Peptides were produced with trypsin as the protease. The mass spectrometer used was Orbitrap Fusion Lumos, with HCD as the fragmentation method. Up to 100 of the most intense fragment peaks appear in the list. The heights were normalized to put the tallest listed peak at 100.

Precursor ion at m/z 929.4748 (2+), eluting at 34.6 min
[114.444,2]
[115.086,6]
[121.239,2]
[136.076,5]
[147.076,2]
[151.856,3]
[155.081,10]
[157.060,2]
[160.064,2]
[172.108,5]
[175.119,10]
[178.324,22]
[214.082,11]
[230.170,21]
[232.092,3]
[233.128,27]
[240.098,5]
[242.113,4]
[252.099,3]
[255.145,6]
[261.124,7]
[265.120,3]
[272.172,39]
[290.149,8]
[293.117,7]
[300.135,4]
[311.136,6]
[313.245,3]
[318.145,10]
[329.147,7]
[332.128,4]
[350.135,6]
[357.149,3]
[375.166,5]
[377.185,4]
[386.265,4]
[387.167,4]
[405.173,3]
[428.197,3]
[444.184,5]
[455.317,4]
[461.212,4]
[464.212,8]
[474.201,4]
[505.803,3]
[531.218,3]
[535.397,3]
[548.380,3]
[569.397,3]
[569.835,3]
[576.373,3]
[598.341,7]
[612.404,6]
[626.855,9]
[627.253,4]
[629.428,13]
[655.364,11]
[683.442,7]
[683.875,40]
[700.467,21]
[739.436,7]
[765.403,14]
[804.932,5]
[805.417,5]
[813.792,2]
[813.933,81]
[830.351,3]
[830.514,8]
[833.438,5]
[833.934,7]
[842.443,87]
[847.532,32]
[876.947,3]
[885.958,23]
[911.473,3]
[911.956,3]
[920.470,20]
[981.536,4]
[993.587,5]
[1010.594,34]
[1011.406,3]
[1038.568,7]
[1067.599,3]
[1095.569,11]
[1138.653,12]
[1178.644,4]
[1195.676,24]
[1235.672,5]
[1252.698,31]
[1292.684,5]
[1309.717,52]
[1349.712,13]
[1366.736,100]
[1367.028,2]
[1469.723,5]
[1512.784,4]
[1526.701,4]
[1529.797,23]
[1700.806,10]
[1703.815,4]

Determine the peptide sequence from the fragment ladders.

Precursor: m/z 929.4748; charge: 2+; neutral mass: 1856.935 Da.

Starting from water plus a proton (19.018), the y series reads from the C-terminus:
y1 175.119: +156.101 = R
y2 272.172: +97.053 = P
y3 629.428: +357.256 = K(+229.16)
y4 700.467: +71.039 = A
y5 847.532: +147.065 = F
y6 1010.594: +163.062 = Y
y7 1138.653: +128.059 = Q
y8 1195.676: +57.023 = G
y9 1252.698: +57.022 = G
y10 1309.717: +57.019 = G
y11 1366.736: +57.019 = G
y12 1529.797: +163.061 = Y
Mass difference, last y ion to MH+: 328.15 = an unresolved gap

b-ion series, N-terminus onward, starting at 1.007 (a proton):
b? 232.092: +231.085 = perhaps A + C(+57.02) (order unknown)
b? 329.147: +97.055 = P
b? 1011.406: +682.259 = an unresolved gap

Sequence with mass gaps: [231.085 Da]PYGGGGQYFAK(tmt)PR.

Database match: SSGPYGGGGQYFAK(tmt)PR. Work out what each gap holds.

Gap 231.085 -> SSG (231.086)
Calculated mass 1856.937 Da; observed 1856.935 Da.

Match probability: 0.99
Fragment assignments: 136.08 = imm(Y); 147.08 = a(2); 155.08 = int(GP); 157.06 = b(2)-H2O; 175.12 = y(1); 214.08 = b(3)-H2O; 230.17 = intact tag; 232.09 = b(3); 233.13 = int(PY-CO); 242.11 = int(SGP); 255.15 = y(2)-NH3; 261.12 = int(PY); 272.17 = y(2); 311.14 = b(4)-H2O; 318.15 = int(GPY); 329.15 = b(4); 375.17 = int(GPYG); 405.17 = int(SGPY); 455.32 = int(K(tmt)P); 474.20 = b(5)-H2O; 531.22 = b(6)-H2O; 576.37 = int(FAK(tmt)); 598.34 = y(8)^2; 612.40 = y(3)-NH3; 626.86 = y(9)^2; 629.43 = y(3); 655.36 = y(10)^2; 683.44 = y(4)-NH3; 683.88 = y(11)^2; 700.47 = y(4); 739.44 = int(YFAK(tmt)); 765.40 = y(12)^2; 805.42 = y(13)-NH3^2; 813.93 = y(13)^2; 830.51 = y(5)-NH3; 833.93 = y(14)-NH3^2; 842.44 = y(14)^2; 847.53 = y(5); 876.95 = y(15)-H2O^2; 885.96 = y(15)^2; 920.47 = p-H2O^2; 1010.59 = y(6); 1011.41 = b(11); 1138.65 = y(7); 1178.64 = y(8)-NH3; 1195.68 = y(8); 1235.67 = y(9)-NH3; 1252.70 = y(9); 1292.68 = y(10)-NH3; 1309.72 = y(10); 1349.71 = y(11)-NH3; 1366.74 = y(11); 1512.78 = y(12)-NH3; 1529.80 = y(12)